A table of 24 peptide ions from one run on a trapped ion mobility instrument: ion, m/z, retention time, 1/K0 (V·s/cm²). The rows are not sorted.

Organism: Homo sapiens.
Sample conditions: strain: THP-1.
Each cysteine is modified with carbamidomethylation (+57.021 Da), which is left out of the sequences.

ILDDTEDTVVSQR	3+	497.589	22.9	0.829
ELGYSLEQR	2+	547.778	33.1	0.886
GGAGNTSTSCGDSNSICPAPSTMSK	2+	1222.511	26.4	1.235
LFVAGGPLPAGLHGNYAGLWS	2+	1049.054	86.0	1.197
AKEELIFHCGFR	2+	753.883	37.3	1.029
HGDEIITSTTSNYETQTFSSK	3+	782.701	45.9	0.909
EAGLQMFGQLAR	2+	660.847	69.6	0.945
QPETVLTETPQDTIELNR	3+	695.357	64.7	0.929
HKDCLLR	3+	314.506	4.6	0.672
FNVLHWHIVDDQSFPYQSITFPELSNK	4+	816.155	87.1	0.921
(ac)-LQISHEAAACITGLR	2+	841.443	65.1	1.069
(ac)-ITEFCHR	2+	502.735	24.2	0.834
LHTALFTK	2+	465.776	21.0	0.830
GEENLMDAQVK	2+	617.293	29.8	0.917
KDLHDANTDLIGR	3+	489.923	19.3	0.753
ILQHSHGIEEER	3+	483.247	7.7	0.781
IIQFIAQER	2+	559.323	47.8	0.888
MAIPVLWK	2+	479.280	75.4	0.808
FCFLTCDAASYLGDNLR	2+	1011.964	84.5	1.185
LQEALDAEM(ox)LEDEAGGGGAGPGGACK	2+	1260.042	59.1	1.279
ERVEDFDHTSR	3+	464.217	9.5	0.765
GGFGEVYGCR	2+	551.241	30.1	0.864
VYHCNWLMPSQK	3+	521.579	41.2	0.789
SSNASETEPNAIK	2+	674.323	10.2	0.928